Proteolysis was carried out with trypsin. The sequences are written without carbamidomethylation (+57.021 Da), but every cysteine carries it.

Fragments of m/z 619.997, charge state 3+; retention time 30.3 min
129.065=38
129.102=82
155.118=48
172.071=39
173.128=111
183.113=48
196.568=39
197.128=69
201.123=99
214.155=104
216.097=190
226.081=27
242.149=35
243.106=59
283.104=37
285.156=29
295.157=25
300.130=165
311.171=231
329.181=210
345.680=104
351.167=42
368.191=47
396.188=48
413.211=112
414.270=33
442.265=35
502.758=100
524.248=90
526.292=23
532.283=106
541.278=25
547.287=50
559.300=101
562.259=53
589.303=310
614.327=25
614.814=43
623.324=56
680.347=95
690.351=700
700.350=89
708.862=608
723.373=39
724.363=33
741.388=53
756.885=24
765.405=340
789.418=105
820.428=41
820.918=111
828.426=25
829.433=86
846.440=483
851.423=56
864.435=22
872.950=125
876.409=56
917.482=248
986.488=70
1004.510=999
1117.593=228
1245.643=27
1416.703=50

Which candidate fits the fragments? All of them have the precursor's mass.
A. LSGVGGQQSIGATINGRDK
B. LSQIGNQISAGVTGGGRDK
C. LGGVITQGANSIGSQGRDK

B, peptide LSQIGNQISAGVTGGGRDK.

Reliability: 99%
Peak assignments: int AG 129.07, y_1-H2O 129.10, int GN 172.07, a_2 173.13, b_2-H2O 183.11, b_2 201.12, int QI-CO 214.16, int SQ 216.10, int QI 242.15, int NQ 243.11, int IGN 285.16, y_6^2 295.16, int GNQ 300.13, b_3-H2O 311.17, b_3 329.18, y_7^2 345.68, int QIGN 413.21, a_4 414.27, b_4 442.27, y_11^2 502.76, y_5 532.28, y_12^2 559.30, y_6 589.30, parent-NH3^3 614.33, y_13-NH3^2 614.81, y_13^2 623.32, y_14^2 680.35, y_7 690.35, y_15-NH3^2 700.35, y_15^2 708.86, b_7-H2O 723.37, b_7-NH3 724.36, b_7 741.39, y_16-NH3^2 756.89, y_16^2 765.41, y_8 789.42, y_17-H2O^2 820.43, y_17-NH3^2 820.92, y_9-H2O 828.43, y_17^2 829.43, y_9 846.44, y_18-NH3^2 864.44, y_18^2 872.95, y_10 917.48, y_11 1004.51, y_12 1117.59, y_13 1245.64, y_15 1416.70